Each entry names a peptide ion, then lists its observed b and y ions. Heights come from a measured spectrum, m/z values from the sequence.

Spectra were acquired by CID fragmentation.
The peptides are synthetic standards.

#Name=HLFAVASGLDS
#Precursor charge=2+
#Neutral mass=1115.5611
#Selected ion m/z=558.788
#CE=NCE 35
221.077:12 "y2"
251.150:5 "b2"
334.161:2 "y3"
391.182:8 "y4"
392.211:5 "b8 2+"
398.219:7 "b3"
448.753:42 "b9 2+"
469.256:30 "b4"
478.214:37 "y5"
506.267:100 "b10 2+"
549.251:84 "y6"
568.324:38 "b5"
639.361:34 "b6"
648.320:6 "y7"
719.357:3 "y8"
726.393:19 "b7"
783.415:19 "b8"
866.425:2 "y9"
896.499:48 "b9"
1011.526:6 "b10"

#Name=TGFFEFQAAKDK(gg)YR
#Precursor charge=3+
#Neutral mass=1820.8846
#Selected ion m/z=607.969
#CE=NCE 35
306.145:6 "b3"
338.182:1 "y2"
412.225:2 "y5 2+"
447.743:2 "y6 2+"
453.213:1 "b4"
483.262:2 "y7 2+"
547.291:2 "y8 2+"
564.280:2 "b10 2+"
580.320:2 "y3"
582.256:3 "b5"
620.825:11 "y9 2+"
621.793:3 "b11 2+"
685.347:25 "y10 2+"
695.347:2 "y4"
758.881:100 "y11 2+"
832.415:47 "y12 2+"
860.926:7 "y13 2+"

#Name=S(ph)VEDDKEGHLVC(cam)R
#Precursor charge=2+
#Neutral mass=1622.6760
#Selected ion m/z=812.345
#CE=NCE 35
267.074:3 "b2"
335.150:18 "y2"
377.636:2 "b6 2+"
396.117:7 "b3"
434.218:35 "y3"
435.716:8 "y7 2+"
442.158:1 "b7 2+"
499.764:44 "y8 2+"
511.144:9 "b4"
547.302:24 "y4"
557.277:60 "y9 2+"
595.740:2 "b10 2+"
614.791:51 "y10 2+"
626.171:18 "b5"
679.312:30 "y11 2+"
684.361:28 "y5"
725.289:3 "b12 2+"
728.846:58 "y12 2+"
741.382:45 "y6"
754.266:100 "b6"
870.425:18 "y7"
883.308:4 "b7"
940.330:1 "b8"
998.520:43 "y8"
1077.388:5 "b9"
1113.547:19 "y9"
1190.473:7 "b10"
1228.574:3 "y10"
1289.541:9 "b11"
1449.572:3 "b12"